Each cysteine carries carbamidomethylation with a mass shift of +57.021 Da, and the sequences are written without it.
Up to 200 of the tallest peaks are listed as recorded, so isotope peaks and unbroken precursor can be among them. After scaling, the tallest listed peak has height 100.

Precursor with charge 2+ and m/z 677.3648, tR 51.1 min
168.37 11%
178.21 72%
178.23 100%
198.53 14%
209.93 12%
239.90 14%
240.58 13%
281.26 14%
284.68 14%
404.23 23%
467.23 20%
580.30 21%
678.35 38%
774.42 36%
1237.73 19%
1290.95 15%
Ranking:
#1 [-17.0265]-QIQNLQK[+114.0429]AGTR (good, 90%)
Modifications: cyclisation to pyroglutamate on the N-terminus and a diglycine remnant of ubiquitin on K7
Monoisotopic mass: 1352.7161 Da
Cleavages seen: 3 of 10
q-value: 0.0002
From protein: cAMP-dependent protein kinase type I-alpha regulatory subunit (PRKAR1A, P10644)
Observed mass: 1352.715 Da
Fragment matches: 404.23 is y4; 467.23 is b4; 580.30 is b5; 774.42 is y6

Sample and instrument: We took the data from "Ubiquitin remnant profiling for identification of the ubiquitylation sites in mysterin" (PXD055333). Material from Homo sapiens was analysed. The sample: strain: HEK293T; material: cells; genotype: mysterin RING finger and ATPase mutant (H4014N/K2426A/K2775A) overexpression; extract: K-ε-GG ubiquitin remnant peptide enrichment. Protease: trypsin. Acquisition: HCD on Orbitrap Fusion Lumos.